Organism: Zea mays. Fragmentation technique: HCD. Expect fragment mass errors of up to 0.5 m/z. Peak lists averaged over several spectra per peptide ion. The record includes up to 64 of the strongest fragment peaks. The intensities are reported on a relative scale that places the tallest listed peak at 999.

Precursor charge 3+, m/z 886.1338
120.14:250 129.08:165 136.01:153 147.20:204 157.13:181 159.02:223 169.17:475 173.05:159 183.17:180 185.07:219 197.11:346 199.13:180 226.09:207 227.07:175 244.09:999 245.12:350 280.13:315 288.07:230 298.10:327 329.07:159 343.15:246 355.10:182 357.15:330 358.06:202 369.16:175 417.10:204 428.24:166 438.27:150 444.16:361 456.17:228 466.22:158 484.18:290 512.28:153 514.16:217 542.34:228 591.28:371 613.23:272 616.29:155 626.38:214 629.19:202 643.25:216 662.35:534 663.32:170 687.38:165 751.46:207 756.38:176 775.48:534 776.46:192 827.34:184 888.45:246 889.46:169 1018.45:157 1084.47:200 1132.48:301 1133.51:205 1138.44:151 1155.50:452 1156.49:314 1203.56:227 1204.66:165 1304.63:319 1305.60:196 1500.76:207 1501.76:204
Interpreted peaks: y2 at 244.09 | y3 at 357.15 | y4 at 444.16 | y5 at 591.28 | y6 at 662.35 | y7 at 775.48 | y8 at 888.45 | y10 at 1132.48 | y11 at 1203.56 | y12 at 1304.63 | y14 at 1500.76 | b2 at 185.07 | b4 at 343.15 | b5 at 456.17 | b7 at 756.38 | b8 at 827.34 | y1-H2O at 129.08 | y2-H2O at 226.09 | b5-H2O at 438.27 | b11-H2O at 1138.44 | a2 at 157.13 | a5 at 428.24 | imm(F) at 120.14 | imm(W) at 159.02 | y6 iso1 at 663.32 | y7 iso1 at 776.46 | y8 iso1 at 889.46 | y10 iso1 at 1133.51 | y11 iso1 at 1204.66 | y12 iso1 at 1305.60 | y14 iso1 at 1501.76
Candidates:
1) IATGIWNAQ(+0.98)EAPVTADEILAFSLPK	probable, 90%
2) IATGIWN(+0.98)AQEAPVTADEILAFSLPK	unlikely, 5%
Modifications: deamidation on Q9
Elemental formula: C122H190N28O38
Explained intensity: 52%
Cleavages seen: 16 of 24
Order taken from the database: I1-A2, T3-G4, W6-N7, Q9-A11, P12-V13, D16-E17, P24-K25